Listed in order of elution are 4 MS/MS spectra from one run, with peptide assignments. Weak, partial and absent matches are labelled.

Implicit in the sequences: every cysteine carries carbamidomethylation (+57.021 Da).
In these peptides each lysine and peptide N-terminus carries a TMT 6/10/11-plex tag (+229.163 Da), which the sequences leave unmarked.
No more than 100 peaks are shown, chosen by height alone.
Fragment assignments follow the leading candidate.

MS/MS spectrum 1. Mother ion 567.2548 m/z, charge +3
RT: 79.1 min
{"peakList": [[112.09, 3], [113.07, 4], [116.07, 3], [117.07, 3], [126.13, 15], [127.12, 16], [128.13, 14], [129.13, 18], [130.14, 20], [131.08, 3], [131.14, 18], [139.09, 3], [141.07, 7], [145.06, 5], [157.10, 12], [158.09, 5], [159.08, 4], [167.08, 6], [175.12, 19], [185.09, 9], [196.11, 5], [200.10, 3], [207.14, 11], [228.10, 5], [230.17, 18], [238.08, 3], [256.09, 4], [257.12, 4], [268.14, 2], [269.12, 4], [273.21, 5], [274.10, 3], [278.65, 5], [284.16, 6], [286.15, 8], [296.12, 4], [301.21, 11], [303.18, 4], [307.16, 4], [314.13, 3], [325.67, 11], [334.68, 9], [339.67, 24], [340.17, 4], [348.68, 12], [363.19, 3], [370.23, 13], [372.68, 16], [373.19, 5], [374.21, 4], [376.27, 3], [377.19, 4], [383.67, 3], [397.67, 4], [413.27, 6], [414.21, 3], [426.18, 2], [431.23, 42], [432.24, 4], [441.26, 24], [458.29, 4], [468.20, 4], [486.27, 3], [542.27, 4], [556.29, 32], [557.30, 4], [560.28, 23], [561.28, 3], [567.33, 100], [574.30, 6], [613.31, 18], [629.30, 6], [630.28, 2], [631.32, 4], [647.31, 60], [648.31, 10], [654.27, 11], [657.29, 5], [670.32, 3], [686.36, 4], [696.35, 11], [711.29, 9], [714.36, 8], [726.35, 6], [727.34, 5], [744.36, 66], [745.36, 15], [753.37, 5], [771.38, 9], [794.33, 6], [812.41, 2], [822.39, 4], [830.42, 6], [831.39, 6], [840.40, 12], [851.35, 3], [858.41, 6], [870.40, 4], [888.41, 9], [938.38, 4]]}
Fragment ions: {"744.36": "y7", "647.31": "y6", "431.23": "y4", "556.29": "b4-H3PO4", "441.26": "b3-H3PO4", "560.28": "y5", "130.14": "reporter", "175.12": "y1", "230.17": "intact tag", "613.31": "b5-H3PO4", "131.14": "reporter", "129.13": "reporter", "127.12": "reporter", "372.68": "y7^2+", "126.13": "reporter", "745.36": "y7 isotope", "128.13": "reporter", "370.23": "b2-H3PO4", "157.10": "internal-SP-CO", "654.27": "b4", "301.21": "b1", "648.31": "y6 isotope", "888.41": "y9", "185.09": "internal-SP", "771.38": "b7-H3PO4", "711.29": "b5", "286.15": "y2-NH3", "714.36": "b6-H3PO4", "141.07": "internal-GT-H2O", "726.35": "y7-H2O", "794.33": "b6-H2O", "858.41": "b8-H3PO4", "167.08": "internal-SP-H2O", "629.30": "y6-H2O", "831.39": "y8", "273.21": "a1", "158.09": "y1-NH3", "373.19": "y7^2+ isotope", "145.06": "internal-GS", "159.08": "internal-GT", "432.24": "y4 isotope", "938.38": "b8-H2O", "542.27": "y5-H2O", "557.30": "b4-H3PO4 isotope", "374.21": "y3", "870.40": "y9-H2O", "296.12": "internal-PSE-H2O", "256.09": "internal-DGT-H2O", "303.18": "y2", "468.20": "b2", "257.12": "internal-GAQ", "274.10": "internal-DGT", "117.07": "internal-GS-CO", "131.08": "internal-GT-CO", "112.09": "immonium R-NH3", "851.35": "b7-H2O", "414.21": "y4-NH3", "561.28": "y5 isotope", "314.13": "internal-PSE", "200.10": "internal-AQ", "630.28": "y6-NH3"}
Sequence: AS[Phospho]ADGTGSPSEGAQR (confidence 99%)
Precursor mass error: +0.7 ppm
Bond coverage: 13 of 14

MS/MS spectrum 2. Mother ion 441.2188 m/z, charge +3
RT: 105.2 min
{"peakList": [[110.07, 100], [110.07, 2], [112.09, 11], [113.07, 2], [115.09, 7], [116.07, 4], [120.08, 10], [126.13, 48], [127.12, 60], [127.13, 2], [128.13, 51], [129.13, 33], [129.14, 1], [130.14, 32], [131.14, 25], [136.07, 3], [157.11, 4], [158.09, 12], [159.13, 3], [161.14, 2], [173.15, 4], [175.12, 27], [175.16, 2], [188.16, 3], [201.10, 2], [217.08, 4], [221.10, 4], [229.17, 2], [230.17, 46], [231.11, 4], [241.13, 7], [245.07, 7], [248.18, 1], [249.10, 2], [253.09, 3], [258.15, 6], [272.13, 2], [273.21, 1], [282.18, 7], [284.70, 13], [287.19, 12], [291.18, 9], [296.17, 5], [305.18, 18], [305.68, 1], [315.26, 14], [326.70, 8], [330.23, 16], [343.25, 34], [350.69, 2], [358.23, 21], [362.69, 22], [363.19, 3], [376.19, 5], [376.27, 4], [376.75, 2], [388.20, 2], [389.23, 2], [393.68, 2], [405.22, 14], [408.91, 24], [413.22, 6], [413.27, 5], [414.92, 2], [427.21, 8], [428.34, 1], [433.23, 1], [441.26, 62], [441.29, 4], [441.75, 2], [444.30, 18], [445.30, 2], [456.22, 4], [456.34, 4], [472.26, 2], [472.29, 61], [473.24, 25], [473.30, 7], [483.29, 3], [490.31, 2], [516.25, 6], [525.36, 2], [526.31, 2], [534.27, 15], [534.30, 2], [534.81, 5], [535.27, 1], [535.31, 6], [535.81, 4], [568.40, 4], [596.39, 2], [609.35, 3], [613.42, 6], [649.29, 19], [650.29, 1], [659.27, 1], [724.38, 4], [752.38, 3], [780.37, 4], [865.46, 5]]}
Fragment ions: {"110.07": "immonium H", "472.29": "b2", "127.12": "reporter", "128.13": "reporter", "126.13": "reporter", "230.17": "intact tag", "343.25": "b1", "129.13": "reporter", "130.14": "reporter", "175.12": "y1", "131.14": "reporter", "362.69": "b4^2+", "649.29": "y5-CH4SO", "444.30": "a2", "305.18": "b3^2+", "534.27": "y4-CH4SO", "405.22": "y3-CH4SO", "315.26": "a1", "158.09": "y1-NH3", "112.09": "immonium R-NH3", "120.08": "immonium F", "427.21": "b5^2+", "245.07": "internal-DE", "473.30": "b2 isotope", "258.15": "y2-CH4SO", "296.17": "b3-H2O^2+", "157.11": "y1-H2O", "217.08": "internal-DE-CO", "724.38": "b4", "609.35": "b3", "363.19": "b4^2+ isotope", "253.09": "internal-HD", "127.13": "reporter", "445.30": "a2 isotope", "650.29": "y5-CH4SO isotope", "305.68": "b3^2+ isotope", "129.14": "reporter", "535.27": "y4-CH4SO isotope"}
Sequence: LEHDEFM[Oxidation]R (confidence 95%)
Precursor mass error: +0.8 ppm
Bond coverage: 6 of 7

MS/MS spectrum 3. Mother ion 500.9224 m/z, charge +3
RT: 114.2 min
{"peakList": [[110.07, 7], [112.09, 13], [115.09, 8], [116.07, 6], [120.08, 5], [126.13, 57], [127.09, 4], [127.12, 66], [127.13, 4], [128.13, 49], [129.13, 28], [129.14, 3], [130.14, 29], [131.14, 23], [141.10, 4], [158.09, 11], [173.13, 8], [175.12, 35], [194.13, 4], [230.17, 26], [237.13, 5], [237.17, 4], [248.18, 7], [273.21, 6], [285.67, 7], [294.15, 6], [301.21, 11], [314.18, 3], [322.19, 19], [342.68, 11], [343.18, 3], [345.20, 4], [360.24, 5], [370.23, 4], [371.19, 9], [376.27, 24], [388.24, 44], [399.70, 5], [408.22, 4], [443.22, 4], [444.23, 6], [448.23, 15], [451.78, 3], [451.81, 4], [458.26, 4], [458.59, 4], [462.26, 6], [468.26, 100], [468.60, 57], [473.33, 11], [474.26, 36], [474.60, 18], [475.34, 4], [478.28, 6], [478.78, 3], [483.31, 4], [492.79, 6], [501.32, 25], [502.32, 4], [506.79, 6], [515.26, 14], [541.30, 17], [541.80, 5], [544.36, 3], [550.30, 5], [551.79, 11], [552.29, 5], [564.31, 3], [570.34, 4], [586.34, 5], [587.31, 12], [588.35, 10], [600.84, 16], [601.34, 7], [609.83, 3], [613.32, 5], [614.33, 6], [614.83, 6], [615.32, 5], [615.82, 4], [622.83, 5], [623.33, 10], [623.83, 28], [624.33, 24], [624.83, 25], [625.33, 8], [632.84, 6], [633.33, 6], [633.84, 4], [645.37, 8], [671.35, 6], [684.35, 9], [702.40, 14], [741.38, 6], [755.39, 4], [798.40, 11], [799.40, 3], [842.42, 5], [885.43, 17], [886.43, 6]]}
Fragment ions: {"468.26": "prec-H3PO4^3+", "127.12": "reporter", "126.13": "reporter", "468.60": "prec-H3PO4^3+ isotope", "128.13": "reporter", "388.24": "b2", "175.12": "y1", "130.14": "reporter", "129.13": "reporter", "230.17": "intact tag", "131.14": "reporter", "322.19": "y2", "541.30": "b10-H3PO4^2+", "448.23": "y4-H3PO4", "702.40": "b6", "112.09": "immonium R-NH3", "551.79": "y11-H3PO4^2+", "301.21": "b1", "473.33": "a3", "158.09": "y1-NH3", "588.35": "b4", "645.37": "b5", "478.28": "b8^2+", "273.21": "a1", "506.79": "b9^2+", "552.29": "y11-H3PO4^2+ isotope", "360.24": "a2", "541.80": "b10-H3PO4^2+ isotope", "120.08": "immonium F", "570.34": "b4-H2O", "483.31": "b3-H2O", "370.23": "b2-H2O", "408.22": "y8-H3PO4^2+", "127.13": "reporter", "129.14": "reporter", "478.78": "b8^2+ isotope"}
Sequence: ASISGGPRGS[Phospho]FR (confidence 99%)
Precursor mass error: +0.3 ppm
Bond coverage: 9 of 11

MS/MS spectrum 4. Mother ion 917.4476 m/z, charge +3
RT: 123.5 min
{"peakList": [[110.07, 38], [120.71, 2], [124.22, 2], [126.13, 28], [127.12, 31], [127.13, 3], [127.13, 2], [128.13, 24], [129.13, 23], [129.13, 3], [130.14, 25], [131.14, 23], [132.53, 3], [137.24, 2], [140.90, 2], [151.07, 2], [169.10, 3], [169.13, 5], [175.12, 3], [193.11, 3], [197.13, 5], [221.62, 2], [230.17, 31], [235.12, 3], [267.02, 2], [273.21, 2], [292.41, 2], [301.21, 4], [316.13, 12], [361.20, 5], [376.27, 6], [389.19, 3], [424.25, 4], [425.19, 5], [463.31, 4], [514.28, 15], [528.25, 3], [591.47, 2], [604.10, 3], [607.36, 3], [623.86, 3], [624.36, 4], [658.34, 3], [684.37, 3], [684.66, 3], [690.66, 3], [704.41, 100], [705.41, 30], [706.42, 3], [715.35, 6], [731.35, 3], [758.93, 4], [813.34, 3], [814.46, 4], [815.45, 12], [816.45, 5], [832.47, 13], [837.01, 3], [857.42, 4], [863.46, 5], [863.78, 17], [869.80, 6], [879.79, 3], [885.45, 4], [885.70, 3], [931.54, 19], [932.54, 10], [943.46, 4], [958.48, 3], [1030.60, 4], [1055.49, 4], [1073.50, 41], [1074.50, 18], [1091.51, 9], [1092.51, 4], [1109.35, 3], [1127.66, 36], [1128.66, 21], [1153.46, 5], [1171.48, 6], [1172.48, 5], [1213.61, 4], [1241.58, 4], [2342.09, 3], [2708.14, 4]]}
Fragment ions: {"704.41": "y5", "1073.50": "b11-H3PO4", "110.07": "immonium H", "1127.66": "y9", "127.12": "reporter", "230.17": "intact tag", "705.41": "y5 isotope", "126.13": "reporter", "130.14": "reporter", "128.13": "reporter", "129.13": "reporter", "131.14": "reporter", "1128.66": "y9 isotope", "931.54": "y7", "1074.50": "b11-H3PO4 isotope", "514.28": "b4-H3PO4", "832.47": "y6", "815.45": "y6-NH3", "316.13": "internal-PAM[Oxidation]", "932.54": "y7 isotope", "1171.48": "b11", "376.27": "y1", "715.35": "b7-H3PO4", "197.13": "internal-PV", "169.13": "internal-PV-CO", "1172.48": "b11 isotope", "816.45": "y6-NH3 isotope", "1153.46": "b11-H2O", "814.46": "y6-H2O", "424.25": "internal-PVVQ", "624.36": "y10-H2O^2+ isotope", "301.21": "b1", "857.42": "b9-H3PO4", "1030.60": "y8", "463.31": "y2", "658.34": "b6-H3PO4", "623.86": "y10-H2O^2+", "958.48": "b10-H3PO4", "169.10": "internal-PA", "813.34": "b7", "607.36": "y4", "129.13": "reporter", "706.42": "y5 2nd isotope", "235.12": "internal-HP", "127.13": "reporter", "273.21": "a1", "127.13": "reporter"}
Sequence: ASGS[Phospho]GSGAATDPAM[Oxidation]HPVVQPGSSK (confidence 60%) or AS[Phospho]GSGSGAATDPAM[Oxidation]HPVVQPGSSK (confidence 25%) or ASGSGS[Phospho]GAATDPAM[Oxidation]HPVVQPGSSK (confidence 15%)

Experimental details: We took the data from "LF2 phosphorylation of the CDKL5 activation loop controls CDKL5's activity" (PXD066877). Sample organism: Chlamydomonas reinhardtii. Experimental condition: method: TMT 6-plex, Q Exactive Plus. Proteins were subjected to digestion with trypsin. Fragmentation by HCD.